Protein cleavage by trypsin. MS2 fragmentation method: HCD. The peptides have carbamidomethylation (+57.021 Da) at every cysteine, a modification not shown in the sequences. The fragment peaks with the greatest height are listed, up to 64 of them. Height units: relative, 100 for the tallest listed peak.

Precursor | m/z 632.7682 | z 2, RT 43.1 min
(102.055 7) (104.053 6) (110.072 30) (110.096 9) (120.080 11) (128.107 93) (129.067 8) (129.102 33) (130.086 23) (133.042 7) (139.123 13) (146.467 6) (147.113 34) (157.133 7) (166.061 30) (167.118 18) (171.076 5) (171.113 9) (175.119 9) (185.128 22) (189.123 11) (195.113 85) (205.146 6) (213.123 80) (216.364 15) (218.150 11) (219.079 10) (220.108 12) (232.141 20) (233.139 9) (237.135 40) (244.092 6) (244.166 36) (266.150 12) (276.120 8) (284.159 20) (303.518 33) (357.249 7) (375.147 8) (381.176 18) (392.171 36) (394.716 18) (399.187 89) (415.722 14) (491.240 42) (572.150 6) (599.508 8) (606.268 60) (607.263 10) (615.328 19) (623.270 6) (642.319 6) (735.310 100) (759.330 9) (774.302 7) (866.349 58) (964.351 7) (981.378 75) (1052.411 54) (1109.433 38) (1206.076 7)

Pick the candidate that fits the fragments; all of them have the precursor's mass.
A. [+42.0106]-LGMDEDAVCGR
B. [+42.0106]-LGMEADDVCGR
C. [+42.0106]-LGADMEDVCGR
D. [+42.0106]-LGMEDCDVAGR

C ([+42.0106]-LGADMEDVCGR). The matched b and y ions number 8 for A, 9 for B, 14 for C and 5 for D.

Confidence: 90%
Labelled peaks: 175.119 (y1), 232.141 (y2), 392.171 (y3), 491.240 (y4), 606.268 (y5), 735.310 (y6), 866.349 (y7), 981.378 (y8), 1052.411 (y9), 1109.433 (y10), 213.123 (b2), 284.159 (b3), 399.187 (b4), 774.302 (b7), 375.147 (y3-NH3), 964.351 (y8-NH3), 195.113 (b2-H2O), 266.150 (b3-H2O), 381.176 (b4-H2O), 128.107 (a1), 185.128 (a2), 129.067 (internal GA), 244.092 (internal GAD), 102.055 (E immonium), 104.053 (M immonium), 133.042 (C(cam) immonium)